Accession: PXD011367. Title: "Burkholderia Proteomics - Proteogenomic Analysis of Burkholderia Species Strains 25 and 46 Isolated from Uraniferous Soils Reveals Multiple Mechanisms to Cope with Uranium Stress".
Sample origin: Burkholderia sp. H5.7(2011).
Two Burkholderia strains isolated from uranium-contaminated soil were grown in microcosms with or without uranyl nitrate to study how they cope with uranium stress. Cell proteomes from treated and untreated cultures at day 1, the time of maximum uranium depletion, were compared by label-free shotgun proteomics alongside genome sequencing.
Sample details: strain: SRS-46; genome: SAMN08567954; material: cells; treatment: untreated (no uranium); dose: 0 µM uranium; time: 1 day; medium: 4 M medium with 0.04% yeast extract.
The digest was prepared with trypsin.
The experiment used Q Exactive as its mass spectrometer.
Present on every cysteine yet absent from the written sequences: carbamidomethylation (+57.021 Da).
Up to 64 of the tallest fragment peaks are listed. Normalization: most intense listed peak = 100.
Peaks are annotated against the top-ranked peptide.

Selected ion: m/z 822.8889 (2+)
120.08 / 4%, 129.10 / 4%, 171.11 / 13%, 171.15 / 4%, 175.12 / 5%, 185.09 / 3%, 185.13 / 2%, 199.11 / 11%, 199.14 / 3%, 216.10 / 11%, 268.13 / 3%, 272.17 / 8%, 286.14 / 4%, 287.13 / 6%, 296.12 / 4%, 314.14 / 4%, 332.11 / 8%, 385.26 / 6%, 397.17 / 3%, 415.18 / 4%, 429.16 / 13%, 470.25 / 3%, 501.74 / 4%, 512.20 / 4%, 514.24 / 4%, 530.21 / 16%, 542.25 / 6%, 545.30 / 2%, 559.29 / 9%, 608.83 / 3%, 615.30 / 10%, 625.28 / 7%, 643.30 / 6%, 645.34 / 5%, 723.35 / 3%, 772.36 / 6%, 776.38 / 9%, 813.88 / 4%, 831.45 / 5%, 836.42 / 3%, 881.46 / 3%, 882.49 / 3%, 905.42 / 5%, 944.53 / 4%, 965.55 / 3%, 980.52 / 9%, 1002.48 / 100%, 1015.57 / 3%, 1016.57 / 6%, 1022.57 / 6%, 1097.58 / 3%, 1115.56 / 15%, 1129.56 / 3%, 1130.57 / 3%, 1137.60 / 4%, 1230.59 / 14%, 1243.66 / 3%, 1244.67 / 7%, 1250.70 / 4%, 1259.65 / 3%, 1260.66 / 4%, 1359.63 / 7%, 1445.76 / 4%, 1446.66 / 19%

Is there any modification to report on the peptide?
No modification to report.

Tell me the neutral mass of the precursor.
1643.763 Da; that is (m/z − 1.00728) times 2.

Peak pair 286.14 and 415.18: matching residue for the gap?
The match is glutamate (E): gap 129.04, residue mass 129.04.

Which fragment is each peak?
171.11 is a(2); 175.12 is y(1); 185.09 is internal PS; 199.11 is b(2); 268.13 is b(3)-H2O; 272.17 is y(2); 286.14 is b(3); 296.12 is internal PSE-H2O; 314.14 is internal PSE; 332.11 is internal SED; 385.26 is y(3); 397.17 is b(4)-H2O; 415.18 is b(4); 429.16 is internal PSED; 501.74 is y(8)^2+; 512.20 is b(5)-H2O; 530.21 is b(5); 542.25 is internal PSEDL; 615.30 is a(6); 625.28 is b(6)-H2O; 643.30 is b(6); 645.34 is y(5); 772.36 is y(13)^2+; 776.38 is y(6); 813.88 is parent-H2O^2+; 905.42 is y(7); 1002.48 is y(8); 1115.56 is y(9); 1230.59 is y(10); 1359.63 is y(11); 1446.66 is y(12)

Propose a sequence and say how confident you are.
TPSEDLPEMMELPR
P(correct): 99%
Lower-ranked matches: none

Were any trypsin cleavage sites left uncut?
Count: 0.